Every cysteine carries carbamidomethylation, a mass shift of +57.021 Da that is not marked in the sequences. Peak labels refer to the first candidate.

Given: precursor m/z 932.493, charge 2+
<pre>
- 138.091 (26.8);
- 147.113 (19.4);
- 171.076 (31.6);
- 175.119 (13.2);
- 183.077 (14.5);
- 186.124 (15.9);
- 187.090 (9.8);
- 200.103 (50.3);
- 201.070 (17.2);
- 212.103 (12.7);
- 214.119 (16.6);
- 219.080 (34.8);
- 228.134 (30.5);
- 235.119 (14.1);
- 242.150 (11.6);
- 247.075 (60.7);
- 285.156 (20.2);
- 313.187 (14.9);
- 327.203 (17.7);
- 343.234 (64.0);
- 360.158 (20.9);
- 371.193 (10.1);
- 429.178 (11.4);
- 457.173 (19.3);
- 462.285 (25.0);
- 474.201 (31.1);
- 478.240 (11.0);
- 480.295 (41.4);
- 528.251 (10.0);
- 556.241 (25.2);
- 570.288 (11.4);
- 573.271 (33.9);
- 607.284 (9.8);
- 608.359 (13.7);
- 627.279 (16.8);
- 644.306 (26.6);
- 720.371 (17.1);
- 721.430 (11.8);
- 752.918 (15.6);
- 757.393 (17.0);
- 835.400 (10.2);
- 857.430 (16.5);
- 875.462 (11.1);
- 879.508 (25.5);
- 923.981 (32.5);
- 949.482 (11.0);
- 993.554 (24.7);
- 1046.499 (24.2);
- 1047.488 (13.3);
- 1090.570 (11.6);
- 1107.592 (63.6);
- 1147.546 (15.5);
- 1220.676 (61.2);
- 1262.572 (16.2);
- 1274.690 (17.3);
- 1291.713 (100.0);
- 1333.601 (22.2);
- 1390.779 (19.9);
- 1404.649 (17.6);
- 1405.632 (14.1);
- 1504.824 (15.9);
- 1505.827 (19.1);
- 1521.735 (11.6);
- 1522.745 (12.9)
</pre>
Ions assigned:
y1 +K	147.11
y3 +PV	343.23
y4 +H	480.30
y5 +Q	608.36
y6 +L	721.43
y8 +GT	879.51
y9 +N	993.55
y10 +N	1107.59
y11 +L	1220.68
y12 +A	1291.71
y13 +V	1390.78
y14 +N	1504.82
y14^2	752.92
b2 +N(+0.98)M	247.08
b3 +I	360.16
b4 +N	474.20
b5 +V	573.27
b6 +A	644.31
b7 +L	757.39
b14	1521.74
y4-18	462.29
y10-17	1090.57
y12-17	1274.69
b4-17	457.17
b5-17	556.24
b6-17	627.28
a2	219.08
precursor-17^2	923.98
internal-NV-28	186.12
internal-NV	214.12
internal-IN	228.13
internal-HP	235.12
internal-LQ	242.15
internal-NVA	285.16
internal-INV	327.20
y14 M+1	1505.83
b14 M+1	1522.75
Putative peptide: N(+0.98)MINVALNNGTLQHPVK [90%]
Explained intensity: 70%
Neutral mass: 1862.971 Da

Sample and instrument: Sample conditions: method: data-dependent acquisition. Proteins were subjected to digestion with trypsin. Dissociation method: HCD.